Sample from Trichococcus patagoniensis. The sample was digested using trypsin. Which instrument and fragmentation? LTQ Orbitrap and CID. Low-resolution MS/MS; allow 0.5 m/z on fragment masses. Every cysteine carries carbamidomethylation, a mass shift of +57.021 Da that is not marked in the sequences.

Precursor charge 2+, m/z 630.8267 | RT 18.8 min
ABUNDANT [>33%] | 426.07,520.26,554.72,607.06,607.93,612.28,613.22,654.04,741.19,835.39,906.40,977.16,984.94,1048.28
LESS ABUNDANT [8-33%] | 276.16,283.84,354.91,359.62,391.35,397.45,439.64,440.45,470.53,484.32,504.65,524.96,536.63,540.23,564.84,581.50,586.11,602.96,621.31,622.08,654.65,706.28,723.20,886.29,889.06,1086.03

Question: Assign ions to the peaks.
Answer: y(2) 276.16, y(4) 520.26, y(5) 607.06, y(6) 706.28, y(7) 835.39, y(8) 906.40, y(9) 977.16, y(10) 1048.28, y(10)++ 524.96, y(11)++ 581.50, b(3) 283.84, b(4) 354.91, b(5) 426.07, b(7) 654.04, b(8) 741.19, b(8)-H2O 723.20, y(5) isotope 607.93

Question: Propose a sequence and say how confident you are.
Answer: VLAAAEVSEDTR [99%]

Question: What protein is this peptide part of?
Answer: Small ribosomal subunit protein uS13 (rpsM, A0A2T5IP93), residues 33 to 44.

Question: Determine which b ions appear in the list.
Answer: b3, b4, b5, b7 and b8.

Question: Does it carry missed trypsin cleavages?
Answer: The peptide contains none.